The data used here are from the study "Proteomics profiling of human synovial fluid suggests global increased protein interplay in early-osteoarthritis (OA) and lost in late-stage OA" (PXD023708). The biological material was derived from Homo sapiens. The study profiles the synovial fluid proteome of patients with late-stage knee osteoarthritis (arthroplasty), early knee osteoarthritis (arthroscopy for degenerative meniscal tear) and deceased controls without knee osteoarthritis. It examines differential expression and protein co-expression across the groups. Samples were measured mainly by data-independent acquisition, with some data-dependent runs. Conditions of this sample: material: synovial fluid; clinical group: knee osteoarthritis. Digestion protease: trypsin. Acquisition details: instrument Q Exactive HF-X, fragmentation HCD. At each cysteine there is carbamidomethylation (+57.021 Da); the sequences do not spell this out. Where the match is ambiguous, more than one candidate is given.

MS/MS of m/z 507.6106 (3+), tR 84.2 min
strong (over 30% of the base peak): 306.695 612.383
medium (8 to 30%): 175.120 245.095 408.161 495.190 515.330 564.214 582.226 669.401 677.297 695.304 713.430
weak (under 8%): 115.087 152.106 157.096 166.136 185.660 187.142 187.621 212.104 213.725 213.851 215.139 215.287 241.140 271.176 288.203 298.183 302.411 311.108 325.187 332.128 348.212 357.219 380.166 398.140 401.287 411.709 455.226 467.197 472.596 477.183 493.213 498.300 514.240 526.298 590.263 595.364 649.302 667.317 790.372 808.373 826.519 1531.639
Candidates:
#1 SPM(+15.99)YSIITPNILR: highly likely, 90%
#2 SP(+15.99)MYSIITPNILR: less likely, 5%
The peaks do not settle the modification site.
Calculated mass: 1519.8069 Da
Error: +2.0 ppm
Share of listed intensity explained: 86%
Protein match: Complement C3 (C3, P01024)
Termini: one end was not made by the enzyme
Order not fixed by the main ion series: S1-M3
Annotated peaks under the best match: 157.096 is a2; 175.120 is y1; 187.142 is internal IT-CO; 212.104 is internal PN; 215.139 is internal IT; 245.095 is internal PM(+15.99); 271.176 is y2-NH3; 288.203 is y2; 298.183 is y5-NH3^2; 306.695 is y5^2; 311.108 is internal M(+15.99)Y; 325.187 is internal PNI; 332.128 is b3; 348.212 is y6-H2O^2; 357.219 is y6^2; 398.140 is internal M(+15.99)YS; 401.287 is y3; 408.161 is internal PM(+15.99)Y; 467.197 is a4; 477.183 is b4-H2O; 495.190 is b4; 498.300 is y4-NH3; 515.330 is y4; 564.214 is b5-H2O; 582.226 is b5; 595.364 is y5-NH3; 612.383 is y5; 667.317 is a6; 677.297 is b6-H2O; 695.304 is b6; 713.430 is y6; 790.372 is b7-H2O; 826.519 is y7